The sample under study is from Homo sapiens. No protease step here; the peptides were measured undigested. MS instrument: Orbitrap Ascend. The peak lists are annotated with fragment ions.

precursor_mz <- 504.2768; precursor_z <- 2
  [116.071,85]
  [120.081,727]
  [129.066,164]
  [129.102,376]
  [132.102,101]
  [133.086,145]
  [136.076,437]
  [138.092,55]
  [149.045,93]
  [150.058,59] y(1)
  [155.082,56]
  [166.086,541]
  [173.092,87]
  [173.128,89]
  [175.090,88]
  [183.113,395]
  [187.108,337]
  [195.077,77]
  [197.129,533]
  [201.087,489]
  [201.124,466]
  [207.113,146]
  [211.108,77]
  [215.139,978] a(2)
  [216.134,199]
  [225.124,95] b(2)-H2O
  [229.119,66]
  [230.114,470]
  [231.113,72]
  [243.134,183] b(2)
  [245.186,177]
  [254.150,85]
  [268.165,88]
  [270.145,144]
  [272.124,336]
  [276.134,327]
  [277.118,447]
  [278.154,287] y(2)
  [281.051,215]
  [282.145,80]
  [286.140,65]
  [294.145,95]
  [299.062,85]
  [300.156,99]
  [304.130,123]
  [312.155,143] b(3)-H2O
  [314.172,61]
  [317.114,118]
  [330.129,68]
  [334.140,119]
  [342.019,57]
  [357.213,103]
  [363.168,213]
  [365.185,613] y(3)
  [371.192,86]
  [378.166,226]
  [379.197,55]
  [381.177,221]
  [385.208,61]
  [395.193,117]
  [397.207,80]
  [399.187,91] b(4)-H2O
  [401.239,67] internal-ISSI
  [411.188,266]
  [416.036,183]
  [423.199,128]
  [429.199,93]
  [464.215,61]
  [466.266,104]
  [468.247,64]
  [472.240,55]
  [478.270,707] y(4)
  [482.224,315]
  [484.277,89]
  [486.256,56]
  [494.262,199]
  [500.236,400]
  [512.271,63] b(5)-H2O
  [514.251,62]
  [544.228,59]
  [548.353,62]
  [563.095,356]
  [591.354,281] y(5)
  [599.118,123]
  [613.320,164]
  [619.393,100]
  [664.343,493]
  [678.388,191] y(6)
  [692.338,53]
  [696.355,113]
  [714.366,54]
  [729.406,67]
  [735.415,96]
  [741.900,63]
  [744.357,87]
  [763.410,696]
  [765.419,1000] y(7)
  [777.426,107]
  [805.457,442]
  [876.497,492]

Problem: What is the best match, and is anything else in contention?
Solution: EISSIISKM (confidence 0.99)

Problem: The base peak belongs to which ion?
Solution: m/z 765.419, ion y(7), the last 7 residues (SSIISKM), charge 1+.

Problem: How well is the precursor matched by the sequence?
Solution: Calculated m/z: 504.2757; error: +2.1 ppm.

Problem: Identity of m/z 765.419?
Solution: You are looking at y(7) at m/z 765.419, which corresponds to the last 7 residues (SSIISKM), charge 1+.